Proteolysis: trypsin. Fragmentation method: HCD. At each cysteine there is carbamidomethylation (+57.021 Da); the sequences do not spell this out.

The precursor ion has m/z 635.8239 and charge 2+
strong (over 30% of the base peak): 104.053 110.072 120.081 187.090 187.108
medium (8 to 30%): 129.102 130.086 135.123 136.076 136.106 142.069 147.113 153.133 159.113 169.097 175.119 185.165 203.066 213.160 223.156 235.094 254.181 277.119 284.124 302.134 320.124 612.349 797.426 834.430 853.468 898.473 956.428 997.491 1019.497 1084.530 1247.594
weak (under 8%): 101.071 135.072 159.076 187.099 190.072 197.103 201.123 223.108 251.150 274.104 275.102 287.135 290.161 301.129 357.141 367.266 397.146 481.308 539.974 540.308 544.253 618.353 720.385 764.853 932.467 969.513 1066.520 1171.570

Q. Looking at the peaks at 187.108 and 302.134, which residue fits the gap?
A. The two peaks differ by 115.026; this matches aspartate (D), residue mass 115.027.

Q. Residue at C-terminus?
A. Lysine, symbol K.

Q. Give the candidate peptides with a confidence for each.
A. VSDATGQMNLTK(+6)
Match probability: 0.99

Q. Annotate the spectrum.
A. 153.13 is y1, 254.18 is y2, 367.27 is y3, 481.31 is y4, 612.35 is y5, 797.43 is y7, 898.47 is y8, 969.51 is y9, 1084.53 is y10, 1171.57 is y11, 187.11 is b2, 302.13 is b3, 135.12 is y1-H2O, 136.11 is y1-NH3, 1066.52 is y10-H2O, 169.10 is b2-H2O, 284.12 is b3-H2O, 159.11 is a2, 274.10 is internal SDA, 287.14 is internal TGQ, 101.07 is Q immonium, 104.05 is M immonium

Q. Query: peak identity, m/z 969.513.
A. Ion y9 is the peak at m/z 969.513: the last 9 residues (ATGQMNLTK), charge 1+.